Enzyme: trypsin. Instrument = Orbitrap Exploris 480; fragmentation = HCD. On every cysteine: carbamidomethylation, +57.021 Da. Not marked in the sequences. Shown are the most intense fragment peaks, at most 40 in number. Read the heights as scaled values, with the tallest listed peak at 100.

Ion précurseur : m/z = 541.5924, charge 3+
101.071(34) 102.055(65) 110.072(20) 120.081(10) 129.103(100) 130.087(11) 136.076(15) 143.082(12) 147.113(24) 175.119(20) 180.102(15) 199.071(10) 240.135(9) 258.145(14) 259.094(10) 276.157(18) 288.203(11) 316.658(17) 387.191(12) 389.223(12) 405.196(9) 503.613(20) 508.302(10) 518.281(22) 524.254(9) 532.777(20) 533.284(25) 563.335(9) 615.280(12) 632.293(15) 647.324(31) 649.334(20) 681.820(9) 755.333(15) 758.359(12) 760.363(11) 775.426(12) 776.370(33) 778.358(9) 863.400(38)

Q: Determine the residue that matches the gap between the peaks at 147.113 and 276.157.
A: The spacing comes out at 129.044. That corresponds to glutamate (E), residue mass 129.043.

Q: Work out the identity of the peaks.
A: 147.113 y(1) +K | 276.157 y(2) +E | 405.196 y(3) +E | 518.281 y(4) +L | 647.324 y(5) +E | 776.370 y(6) +E | 863.400 y(7) +S | 389.223 b(3) +KIM[+15.9949] | 316.658 b(5)^2+ +EN | 760.363 b(6) +Q | 129.103 y(1)-H2O | 130.087 y(1)-NH3 | 258.145 y(2)-H2O | 387.191 y(3)-H2O | 758.359 y(6)-H2O | 615.280 b(5)-NH3 | 101.071 imm Q | 102.055 imm E

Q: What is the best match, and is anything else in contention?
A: KIM[+15.9949]ENQSEELEEK
ID confidence: 99%

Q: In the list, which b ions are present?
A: b3, b5 and b6.

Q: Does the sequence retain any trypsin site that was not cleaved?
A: 1, namely after K1.

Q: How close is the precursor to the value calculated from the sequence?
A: Against the calculated m/z of 541.5908, the error is +3.0 ppm.